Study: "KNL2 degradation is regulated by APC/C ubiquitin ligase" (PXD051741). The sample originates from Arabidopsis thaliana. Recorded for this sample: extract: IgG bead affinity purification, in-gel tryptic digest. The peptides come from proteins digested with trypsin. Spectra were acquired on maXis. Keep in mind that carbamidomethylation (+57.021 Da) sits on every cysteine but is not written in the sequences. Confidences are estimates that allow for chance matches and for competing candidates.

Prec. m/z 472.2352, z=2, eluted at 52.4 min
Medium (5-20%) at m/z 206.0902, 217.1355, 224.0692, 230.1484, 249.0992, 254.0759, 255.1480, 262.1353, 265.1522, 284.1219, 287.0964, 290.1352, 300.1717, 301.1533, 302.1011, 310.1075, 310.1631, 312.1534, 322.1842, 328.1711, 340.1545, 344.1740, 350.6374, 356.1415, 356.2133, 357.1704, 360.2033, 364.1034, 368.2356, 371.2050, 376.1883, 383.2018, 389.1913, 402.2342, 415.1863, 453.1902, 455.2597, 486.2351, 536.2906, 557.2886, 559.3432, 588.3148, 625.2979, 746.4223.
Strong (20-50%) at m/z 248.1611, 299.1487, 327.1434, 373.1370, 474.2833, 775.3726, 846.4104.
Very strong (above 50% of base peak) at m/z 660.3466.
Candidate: PADGEIWR - fairly high
Molecular formula: C42H62N12O13 | Monoisotopic mass: 942.4559 Da | Mass error: -0.1 ppm | Bond coverage: 4 of 7 | Measured neutral mass: 942.456 Da | Residues whose order the peaks leave open: G4-E5, I6-R8
Peak annotations:
660.35	y5
474.28	y3
373.14	int. ADGE
775.37	y6
846.41	y7
344.17	y2-NH3
486.24	int. GEIW
284.12	b3